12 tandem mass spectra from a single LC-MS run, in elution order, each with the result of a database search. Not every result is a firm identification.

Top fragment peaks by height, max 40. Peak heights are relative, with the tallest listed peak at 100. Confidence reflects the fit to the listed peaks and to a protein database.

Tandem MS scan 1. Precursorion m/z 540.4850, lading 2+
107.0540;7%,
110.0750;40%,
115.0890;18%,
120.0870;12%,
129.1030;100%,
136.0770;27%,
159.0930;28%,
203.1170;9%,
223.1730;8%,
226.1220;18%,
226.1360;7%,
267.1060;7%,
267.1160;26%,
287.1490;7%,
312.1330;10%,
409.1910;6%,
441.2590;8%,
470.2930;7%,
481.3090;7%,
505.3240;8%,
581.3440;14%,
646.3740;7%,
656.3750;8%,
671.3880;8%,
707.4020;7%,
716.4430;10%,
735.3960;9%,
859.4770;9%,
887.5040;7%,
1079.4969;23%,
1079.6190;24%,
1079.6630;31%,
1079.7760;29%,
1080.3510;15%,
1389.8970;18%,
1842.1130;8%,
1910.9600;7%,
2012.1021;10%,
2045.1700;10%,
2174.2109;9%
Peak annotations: -
Likeliest peptide: no confident match

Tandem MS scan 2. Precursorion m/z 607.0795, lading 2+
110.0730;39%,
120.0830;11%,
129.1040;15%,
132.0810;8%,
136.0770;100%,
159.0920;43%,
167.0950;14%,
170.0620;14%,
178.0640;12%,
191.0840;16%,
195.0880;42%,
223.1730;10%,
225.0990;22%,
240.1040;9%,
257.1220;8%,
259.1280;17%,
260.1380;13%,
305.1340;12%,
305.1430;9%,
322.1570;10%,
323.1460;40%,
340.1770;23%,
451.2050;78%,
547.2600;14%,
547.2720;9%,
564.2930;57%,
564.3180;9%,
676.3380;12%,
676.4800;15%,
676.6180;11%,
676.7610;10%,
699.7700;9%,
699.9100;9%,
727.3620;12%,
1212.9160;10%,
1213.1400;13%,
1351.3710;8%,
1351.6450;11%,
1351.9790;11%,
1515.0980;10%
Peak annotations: -
Likeliest peptide: no peptide assigned

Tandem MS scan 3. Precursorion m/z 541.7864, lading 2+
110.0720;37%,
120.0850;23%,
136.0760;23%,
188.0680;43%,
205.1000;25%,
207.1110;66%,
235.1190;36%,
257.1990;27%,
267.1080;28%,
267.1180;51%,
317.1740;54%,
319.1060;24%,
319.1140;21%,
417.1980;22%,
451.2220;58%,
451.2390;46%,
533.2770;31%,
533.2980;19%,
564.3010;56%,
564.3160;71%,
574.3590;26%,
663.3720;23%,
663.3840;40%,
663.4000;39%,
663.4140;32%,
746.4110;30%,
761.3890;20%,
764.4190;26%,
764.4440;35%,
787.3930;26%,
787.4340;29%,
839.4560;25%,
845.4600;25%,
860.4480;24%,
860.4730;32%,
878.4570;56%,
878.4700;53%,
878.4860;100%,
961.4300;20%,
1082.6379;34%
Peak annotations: -
Likeliest peptide: unassigned

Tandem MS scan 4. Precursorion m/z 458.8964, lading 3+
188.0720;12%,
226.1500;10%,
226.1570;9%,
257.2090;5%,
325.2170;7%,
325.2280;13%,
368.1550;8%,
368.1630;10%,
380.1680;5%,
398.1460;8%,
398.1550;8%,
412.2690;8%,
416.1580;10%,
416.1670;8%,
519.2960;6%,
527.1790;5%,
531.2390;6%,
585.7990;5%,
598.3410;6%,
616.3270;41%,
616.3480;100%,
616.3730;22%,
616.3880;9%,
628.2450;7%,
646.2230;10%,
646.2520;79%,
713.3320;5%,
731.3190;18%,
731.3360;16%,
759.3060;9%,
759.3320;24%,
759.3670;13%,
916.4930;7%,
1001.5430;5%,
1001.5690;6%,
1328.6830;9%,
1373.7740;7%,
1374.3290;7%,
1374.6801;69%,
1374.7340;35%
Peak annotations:
519.2960  y4+
616.3480  y5+ +P
368.1550  b3+ +TEH
646.2520  b5+ +YD
759.3320  b6+ +I
380.1680  b6++
585.7990  b10++
598.3410  y5-H2O+
628.2450  b5-H2O+
731.3360  a6+
1374.6801  precursor+
416.1580  int HYD
Likeliest peptide: TEHYDIPKVSW (confidence 90%)
Chemical formula: C64H91N15O19; Calculated mass: 1373.6616 Da; Precursor mass error: +4.2 ppm; Bond coverage: 5 of 10

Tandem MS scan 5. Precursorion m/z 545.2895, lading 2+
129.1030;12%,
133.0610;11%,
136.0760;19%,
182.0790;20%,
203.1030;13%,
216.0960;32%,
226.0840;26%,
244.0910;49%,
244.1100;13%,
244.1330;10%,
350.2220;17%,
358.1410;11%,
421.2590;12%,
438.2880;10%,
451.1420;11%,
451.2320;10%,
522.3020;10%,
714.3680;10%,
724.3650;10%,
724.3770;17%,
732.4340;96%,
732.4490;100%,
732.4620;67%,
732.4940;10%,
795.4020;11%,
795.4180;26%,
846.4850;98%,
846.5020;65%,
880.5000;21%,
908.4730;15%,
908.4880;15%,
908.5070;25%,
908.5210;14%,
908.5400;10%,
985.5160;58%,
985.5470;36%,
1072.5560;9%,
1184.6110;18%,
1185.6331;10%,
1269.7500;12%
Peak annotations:
182.0790  y1+ +Y
522.3020  y4+ +RAL
732.4340  y6+ +PL
846.4850  y7+ +N
244.0910  b2+ +NE
358.1410  b3+ +N
724.3770  b6+ +PLR
795.4180  b7+ +A
908.4880  b8+ +L
226.0840  b2-H2O+
216.0960  a2+
880.5000  a8+
136.0760  imm. Y
Likeliest peptide: NENPLRALY (confidence 95%)
Chemical formula: C48H76N14O15; Calculated mass: 1088.5615 Da; Precursor mass error: +2.7 ppm; Bond coverage: 6 of 8

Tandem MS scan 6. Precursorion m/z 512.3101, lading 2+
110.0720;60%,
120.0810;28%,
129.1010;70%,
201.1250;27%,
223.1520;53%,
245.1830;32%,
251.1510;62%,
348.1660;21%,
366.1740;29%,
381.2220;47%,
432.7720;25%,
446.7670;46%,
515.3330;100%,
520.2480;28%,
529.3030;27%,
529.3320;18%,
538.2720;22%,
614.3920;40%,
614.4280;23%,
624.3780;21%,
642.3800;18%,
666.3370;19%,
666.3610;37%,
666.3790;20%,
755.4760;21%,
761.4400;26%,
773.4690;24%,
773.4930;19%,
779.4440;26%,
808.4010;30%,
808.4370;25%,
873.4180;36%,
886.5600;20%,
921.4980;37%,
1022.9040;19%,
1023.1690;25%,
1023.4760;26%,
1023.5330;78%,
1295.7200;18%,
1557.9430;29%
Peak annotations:
245.1830  y2+ +LL
773.4690  y7+
886.5600  y8+ +L
251.1510  b2+ +HL
366.1740  b3+ +D
538.2720  b5+ +AT
666.3610  b6+ +K
779.4440  b7+ +L
446.7670  b8++ +L
755.4760  y7-H2O+
348.1660  b3-H2O+
520.2480  b5-H2O+
761.4400  b7-H2O+
381.2220  b7-H2O++
223.1520  a2+
110.0720  imm. H
Likeliest peptide: HLDATKLLL (confidence 90%)
Chemical formula: C47H82N12O13; Calculated mass: 1022.6124 Da; Precursor mass error: -6.6 ppm; Bond coverage: 7 of 8

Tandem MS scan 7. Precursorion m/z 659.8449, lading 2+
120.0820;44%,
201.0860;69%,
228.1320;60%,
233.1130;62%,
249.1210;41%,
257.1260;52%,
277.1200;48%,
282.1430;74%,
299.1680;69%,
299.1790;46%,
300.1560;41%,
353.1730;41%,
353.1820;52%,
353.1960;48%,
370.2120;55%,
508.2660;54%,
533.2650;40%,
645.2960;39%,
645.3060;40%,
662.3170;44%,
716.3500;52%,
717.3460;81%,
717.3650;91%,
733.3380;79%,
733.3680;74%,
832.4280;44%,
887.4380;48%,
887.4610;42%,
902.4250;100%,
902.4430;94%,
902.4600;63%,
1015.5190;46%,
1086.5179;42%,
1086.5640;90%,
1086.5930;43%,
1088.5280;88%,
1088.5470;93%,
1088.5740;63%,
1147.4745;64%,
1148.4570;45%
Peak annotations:
233.1130  y2+ +VD
277.1200  b2+ +FE
717.3650  b7+
902.4430  b9+ +AN
1015.5190  b10+ +I
1086.5640  b11+ +A
249.1210  a2+
257.1260  int AQG
370.2120  int QGAL
120.0820  imm. F
Likeliest peptide: FEAQGALANIAVD (confidence 75%)

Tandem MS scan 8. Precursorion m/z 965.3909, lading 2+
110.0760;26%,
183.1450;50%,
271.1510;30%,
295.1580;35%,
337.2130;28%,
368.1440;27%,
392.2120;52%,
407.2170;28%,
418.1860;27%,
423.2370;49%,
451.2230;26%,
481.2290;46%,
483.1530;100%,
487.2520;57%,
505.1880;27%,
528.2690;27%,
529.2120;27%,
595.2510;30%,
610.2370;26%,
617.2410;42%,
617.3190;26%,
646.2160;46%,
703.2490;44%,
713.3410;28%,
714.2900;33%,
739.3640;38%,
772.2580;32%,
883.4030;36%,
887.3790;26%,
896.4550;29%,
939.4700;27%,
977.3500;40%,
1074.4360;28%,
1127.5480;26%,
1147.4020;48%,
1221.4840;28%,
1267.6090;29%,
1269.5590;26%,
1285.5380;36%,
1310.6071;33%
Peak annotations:
392.2120  y3+ +PLY
483.1530  b4+
646.2160  b5+ +Y
1147.4020  b10+
772.2580  b7-H2O+
Likeliest peptide: DDHDYGSWGNYNNPLY (confidence 80%)

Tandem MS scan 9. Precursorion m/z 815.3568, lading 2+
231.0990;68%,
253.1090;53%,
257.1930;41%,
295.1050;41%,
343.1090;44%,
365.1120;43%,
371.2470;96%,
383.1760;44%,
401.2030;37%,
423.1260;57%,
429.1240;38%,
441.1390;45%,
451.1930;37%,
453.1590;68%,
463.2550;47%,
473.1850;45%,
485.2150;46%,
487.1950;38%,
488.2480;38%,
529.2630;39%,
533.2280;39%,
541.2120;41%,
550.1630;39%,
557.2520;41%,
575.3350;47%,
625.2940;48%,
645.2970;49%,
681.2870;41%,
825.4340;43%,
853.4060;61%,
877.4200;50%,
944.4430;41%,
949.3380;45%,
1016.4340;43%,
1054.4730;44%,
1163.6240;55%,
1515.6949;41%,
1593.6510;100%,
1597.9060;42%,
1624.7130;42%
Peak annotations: -
Likeliest peptide: no confident match

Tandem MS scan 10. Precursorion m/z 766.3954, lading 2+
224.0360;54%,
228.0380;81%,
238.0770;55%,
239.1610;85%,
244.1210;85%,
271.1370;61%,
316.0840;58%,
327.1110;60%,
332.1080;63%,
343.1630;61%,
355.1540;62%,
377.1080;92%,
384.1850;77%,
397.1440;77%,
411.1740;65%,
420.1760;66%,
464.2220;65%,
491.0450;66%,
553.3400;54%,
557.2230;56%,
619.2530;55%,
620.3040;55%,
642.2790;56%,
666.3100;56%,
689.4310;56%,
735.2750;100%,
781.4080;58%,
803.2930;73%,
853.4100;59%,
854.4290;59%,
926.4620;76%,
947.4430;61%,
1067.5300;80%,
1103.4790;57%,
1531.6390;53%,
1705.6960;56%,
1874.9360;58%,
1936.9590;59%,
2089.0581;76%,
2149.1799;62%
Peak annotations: -
Likeliest peptide: unidentified

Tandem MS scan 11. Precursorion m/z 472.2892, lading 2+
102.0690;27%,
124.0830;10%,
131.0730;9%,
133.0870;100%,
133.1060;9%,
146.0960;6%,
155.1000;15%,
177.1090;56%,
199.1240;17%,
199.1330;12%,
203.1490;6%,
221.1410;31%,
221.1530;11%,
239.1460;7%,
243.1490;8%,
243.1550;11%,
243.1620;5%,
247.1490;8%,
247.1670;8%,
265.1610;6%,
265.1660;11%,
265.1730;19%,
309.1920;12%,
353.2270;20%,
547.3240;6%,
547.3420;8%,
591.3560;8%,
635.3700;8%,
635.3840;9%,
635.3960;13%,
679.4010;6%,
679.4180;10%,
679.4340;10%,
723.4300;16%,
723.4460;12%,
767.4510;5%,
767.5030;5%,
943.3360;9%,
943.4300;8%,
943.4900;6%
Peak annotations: -
Likeliest peptide: no reliable match

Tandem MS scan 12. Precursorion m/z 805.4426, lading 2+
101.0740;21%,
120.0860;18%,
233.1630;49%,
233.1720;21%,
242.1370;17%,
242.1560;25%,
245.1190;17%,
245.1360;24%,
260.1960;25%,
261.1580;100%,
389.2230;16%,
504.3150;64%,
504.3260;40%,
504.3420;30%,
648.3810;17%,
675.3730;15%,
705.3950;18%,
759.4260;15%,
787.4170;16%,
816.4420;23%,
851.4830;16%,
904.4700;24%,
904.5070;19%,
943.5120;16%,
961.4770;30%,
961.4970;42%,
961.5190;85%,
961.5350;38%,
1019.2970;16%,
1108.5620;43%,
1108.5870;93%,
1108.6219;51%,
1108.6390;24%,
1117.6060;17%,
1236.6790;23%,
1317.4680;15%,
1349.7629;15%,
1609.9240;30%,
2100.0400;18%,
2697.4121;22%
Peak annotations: -
Likeliest peptide: not identified

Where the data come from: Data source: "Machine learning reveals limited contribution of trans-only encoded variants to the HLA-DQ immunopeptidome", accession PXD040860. Taxonomy: Homo sapiens. There was no protease digestion in this experiment. MS instrument: TripleTOF 5600.